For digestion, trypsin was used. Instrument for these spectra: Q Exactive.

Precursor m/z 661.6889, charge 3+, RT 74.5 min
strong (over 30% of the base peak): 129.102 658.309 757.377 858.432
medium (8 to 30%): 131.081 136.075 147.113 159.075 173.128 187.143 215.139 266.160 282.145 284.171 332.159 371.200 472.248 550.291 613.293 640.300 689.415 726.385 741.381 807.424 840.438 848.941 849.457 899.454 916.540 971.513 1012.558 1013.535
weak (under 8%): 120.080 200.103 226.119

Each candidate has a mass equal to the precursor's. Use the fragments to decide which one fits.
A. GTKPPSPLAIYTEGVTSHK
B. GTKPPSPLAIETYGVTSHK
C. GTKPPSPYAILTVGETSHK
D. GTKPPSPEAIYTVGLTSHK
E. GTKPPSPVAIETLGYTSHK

(C)

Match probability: 0.99
Fragment annotation: 147.113 [y1], 284.171 [y2], 371.200 [y3], 472.248 [y4], 658.309 [y6], 757.377 [y7], 858.432 [y8], 971.513 [y9], 848.941 [y16²⁺], 159.075 [b2], 899.454 [b9], 1012.558 [b10], 129.102 [y1-H2O], 266.160 [y2-H2O], 640.300 [y6-H2O], 840.438 [y16-NH3²⁺], 550.291 [b6-H2O], 131.081 [a2], 187.143 [internal LT-CO], 215.139 [internal LT], 282.145 [internal PPS], 332.159 [internal PYA], 613.293 [internal PPSPYA], 136.075 [Imm-Y]